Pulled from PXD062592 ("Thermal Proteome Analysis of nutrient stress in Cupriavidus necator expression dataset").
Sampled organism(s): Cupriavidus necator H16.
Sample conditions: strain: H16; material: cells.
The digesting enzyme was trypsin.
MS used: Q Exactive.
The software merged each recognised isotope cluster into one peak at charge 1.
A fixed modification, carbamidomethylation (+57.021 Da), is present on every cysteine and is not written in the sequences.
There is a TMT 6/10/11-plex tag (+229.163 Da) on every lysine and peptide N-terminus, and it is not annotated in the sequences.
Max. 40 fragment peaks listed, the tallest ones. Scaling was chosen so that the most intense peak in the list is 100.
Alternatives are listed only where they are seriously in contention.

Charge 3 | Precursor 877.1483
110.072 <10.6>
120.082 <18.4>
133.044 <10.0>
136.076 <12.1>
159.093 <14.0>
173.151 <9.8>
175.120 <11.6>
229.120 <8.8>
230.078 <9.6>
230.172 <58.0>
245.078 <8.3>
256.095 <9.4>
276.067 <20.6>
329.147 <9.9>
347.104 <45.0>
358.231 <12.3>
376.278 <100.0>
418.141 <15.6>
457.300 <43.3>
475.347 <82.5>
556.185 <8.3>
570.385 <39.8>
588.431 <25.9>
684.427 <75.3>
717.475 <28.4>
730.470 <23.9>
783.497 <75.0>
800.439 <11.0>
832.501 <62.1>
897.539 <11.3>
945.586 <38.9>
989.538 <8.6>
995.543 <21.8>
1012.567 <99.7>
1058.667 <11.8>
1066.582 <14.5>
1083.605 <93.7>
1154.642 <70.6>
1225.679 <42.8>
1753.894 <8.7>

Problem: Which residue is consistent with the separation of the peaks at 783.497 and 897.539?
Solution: The match is asparagine (N): gap 114.042, residue mass 114.043.

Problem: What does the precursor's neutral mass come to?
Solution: It comes to 2628.423 Da, via (m/z − 1.00728) × 3.

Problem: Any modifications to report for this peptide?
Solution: No modifications to list.

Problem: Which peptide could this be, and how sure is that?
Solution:
- GAVLNVNDAAACDALIDEIVK (confidence 99%)

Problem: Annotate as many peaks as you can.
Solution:
| m/z | ion |
|---|---|
| 133.044 | immonium C(cam) |
| 229.120 | ID internal |
| 230.078 | ND internal |
| 230.172 | tag ion |
| 245.078 | DE internal |
| 276.067 | CD internal |
| 329.147 | VND internal |
| 347.104 | ACD internal |
| 358.231 | b2 |
| 376.278 | y1 |
| 418.141 | AACD internal |
| 457.300 | b3 |
| 475.347 | y2 |
| 570.385 | b4 |
| 588.431 | y3 |
| 684.427 | b5 |
| 717.475 | y4 |
| 783.497 | b6 |
| 800.439 | y13-H2O++ |
| 832.501 | y5 |
| 897.539 | b7 |
| 945.586 | y6 |
| 995.543 | b8-NH3 |
| 1012.567 | b8 |
| 1058.667 | y7 |
| 1066.582 | b9-NH3 |
| 1083.605 | b9 |
| 1154.642 | b10 |
| 1225.679 | b11 |

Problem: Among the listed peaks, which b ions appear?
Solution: b2, b3, b4, b5, b6, b7, b8, b9, b10 and b11.

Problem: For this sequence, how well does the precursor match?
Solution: A theoretical m/z of 877.1472 puts the error at +1.2 ppm.

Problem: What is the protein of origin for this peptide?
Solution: 3-oxoacyl-[acyl-carrier-protein] reductase (fabG, Q0K8M1), residues 60 to 80.